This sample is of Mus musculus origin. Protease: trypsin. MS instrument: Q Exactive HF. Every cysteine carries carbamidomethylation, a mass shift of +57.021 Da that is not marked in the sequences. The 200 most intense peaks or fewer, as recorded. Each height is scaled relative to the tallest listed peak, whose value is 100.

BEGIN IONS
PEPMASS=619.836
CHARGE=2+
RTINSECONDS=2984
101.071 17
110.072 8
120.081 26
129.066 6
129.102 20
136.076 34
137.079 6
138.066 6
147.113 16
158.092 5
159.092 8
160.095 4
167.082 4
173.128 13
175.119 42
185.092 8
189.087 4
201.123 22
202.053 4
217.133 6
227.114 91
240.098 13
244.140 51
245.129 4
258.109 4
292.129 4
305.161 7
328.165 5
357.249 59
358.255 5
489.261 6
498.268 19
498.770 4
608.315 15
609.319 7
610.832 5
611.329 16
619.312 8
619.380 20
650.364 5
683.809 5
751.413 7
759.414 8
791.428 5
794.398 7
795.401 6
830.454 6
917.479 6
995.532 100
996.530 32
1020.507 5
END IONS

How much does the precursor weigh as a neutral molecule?
1237.657 Da, which is the difference m/z − 1.00728 multiplied by 2.

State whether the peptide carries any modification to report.
None.

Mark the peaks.
175.119 y1 +R; 650.364 y6; 751.413 y7 +T; 995.532 y9 +PF; 498.268 y9++; 244.140 b2 +SR; 759.414 b7; 830.454 b8 +A; 917.479 b9 +S; 158.092 y1-NH3; 305.161 y2-NH3; 489.261 y9-H2O++; 227.114 b2-NH3; 610.832 prec-H2O++; 611.329 prec-NH3++; 173.128 int(TV-CO); 201.123 int(TV); 217.133 int(PF-CO); 245.129 int(PF); 120.081 immonium F; 498.770 y9++ isotope; 996.530 y9 isotope

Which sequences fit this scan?
#1 SRPFTVAASFR [99%]

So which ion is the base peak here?
m/z 995.532 corresponds to y9, i.e. the last 9 residues (PFTVAASFR), charge 1+.

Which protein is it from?
LIM domain and actin-binding protein 1 (Lima1, Q9ERG0), residues 586 to 596.